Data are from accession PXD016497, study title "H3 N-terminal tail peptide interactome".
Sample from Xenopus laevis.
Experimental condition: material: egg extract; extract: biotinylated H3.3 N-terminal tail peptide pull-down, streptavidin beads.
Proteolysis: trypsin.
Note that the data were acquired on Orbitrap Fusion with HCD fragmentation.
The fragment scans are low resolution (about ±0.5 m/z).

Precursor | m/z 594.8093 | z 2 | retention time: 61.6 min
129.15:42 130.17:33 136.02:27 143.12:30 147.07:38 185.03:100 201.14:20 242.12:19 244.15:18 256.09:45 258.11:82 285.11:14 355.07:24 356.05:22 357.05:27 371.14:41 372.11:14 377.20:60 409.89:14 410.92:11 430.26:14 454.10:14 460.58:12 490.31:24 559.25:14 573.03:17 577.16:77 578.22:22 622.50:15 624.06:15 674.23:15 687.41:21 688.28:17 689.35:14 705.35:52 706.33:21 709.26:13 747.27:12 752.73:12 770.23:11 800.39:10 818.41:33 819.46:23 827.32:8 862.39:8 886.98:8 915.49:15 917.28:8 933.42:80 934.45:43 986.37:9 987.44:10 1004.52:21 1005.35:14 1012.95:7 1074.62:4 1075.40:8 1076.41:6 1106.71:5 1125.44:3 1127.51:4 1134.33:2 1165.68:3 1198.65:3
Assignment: (+42.01)-AAADLQSITEK, probability 99%
PTMs: acetylation on the N-terminus; Molecular formula: C50H85N13O20; Matched intensity: 62%; Bond coverage: 9 of 10; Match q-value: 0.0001; Precursor neutral mass: 1187.604 Da; Stretches of unproven order: T9-E10
Matched peaks: y1-H2O (129.15), y1 (147.07), b2 (185.03), b3 (256.09), y2-H2O (258.11), b4 (371.14), b4 iso1 (372.11), y3 (377.20), y7^2+ (409.89), y4 (490.31), y5-H2O (559.25), y5 (577.16), y5 iso1 (578.22), y6 (705.35), y6 iso1 (706.33), y7-H2O (800.39), y7 (818.41), y8-H2O (915.49), y8 (933.42), y8 iso1 (934.45), y9-NH3 (987.44), y9 (1004.52), y9 iso1 (1005.35), y10 (1075.40), y10 iso1 (1076.41)